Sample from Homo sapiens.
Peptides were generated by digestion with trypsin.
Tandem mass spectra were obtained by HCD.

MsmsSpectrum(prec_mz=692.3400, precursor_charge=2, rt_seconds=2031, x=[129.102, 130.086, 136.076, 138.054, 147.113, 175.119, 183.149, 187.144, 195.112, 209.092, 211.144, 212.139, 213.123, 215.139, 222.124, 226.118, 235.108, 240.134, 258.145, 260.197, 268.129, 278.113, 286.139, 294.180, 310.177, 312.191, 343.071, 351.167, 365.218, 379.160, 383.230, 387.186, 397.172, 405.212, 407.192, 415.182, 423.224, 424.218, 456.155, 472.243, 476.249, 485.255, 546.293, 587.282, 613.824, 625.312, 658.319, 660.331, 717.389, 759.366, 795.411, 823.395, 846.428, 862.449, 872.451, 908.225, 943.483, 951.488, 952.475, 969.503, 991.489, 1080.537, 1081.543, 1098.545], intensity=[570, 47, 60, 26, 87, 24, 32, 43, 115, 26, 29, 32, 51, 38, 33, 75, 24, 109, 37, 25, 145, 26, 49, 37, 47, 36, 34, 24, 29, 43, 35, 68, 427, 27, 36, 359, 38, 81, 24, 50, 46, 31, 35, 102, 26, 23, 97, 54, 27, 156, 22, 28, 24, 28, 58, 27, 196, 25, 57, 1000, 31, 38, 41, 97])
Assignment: [Acetyl]-DKEPLTAYNYK
Estimated confidence: 0.90
Formula: C63H94N14O21
Theoretical neutral mass: 1382.6718 Da
Error: -4.6 ppm
Explained intensity: 78%
Backbone bonds with an ion: 10 of 10
Source protein: Multiple inositol polyphosphate phosphatase 1 (MINPP1, Q9UNW1)
Protein positions: 386-396
Taxon: Homo sapiens
Order taken from the database: none
Annotated peaks: 147.11 y1 +K, 310.18 y2 +Y, 424.22 y3 +N, 587.28 y4 +Y, 658.32 y5 +A, 759.37 y6 +T, 872.45 y7 +L, 969.50 y8 +P, 485.26 y8(2+), 1098.55 y9 +E, 613.82 y10(2+) +K, 286.14 b2 +[Acetyl]-DK, 415.18 b3 +E, 625.31 b5 +PL, 129.10 y1-H2O, 130.09 y1-NH3, 407.19 y3-NH3, 951.49 y8-H2O, 952.48 y8-NH3, 476.25 y8-H2O(2+), 1080.54 y9-H2O, 268.13 b2-H2O, 397.17 b3-H2O, 258.15 a2, 387.19 a3, 183.15 PL-CO internal, 187.14 LT-CO internal, 211.14 PL internal, 215.14 LT internal, 235.11 AY internal, 278.11 YN internal, 294.18 PLT-H2O internal, 312.19 PLT internal, 383.23 PLTA internal, 546.29 PLTAY internal, 660.33 PLTAYN internal, 136.08 immonium Y, 1081.54 y9-H2O 13C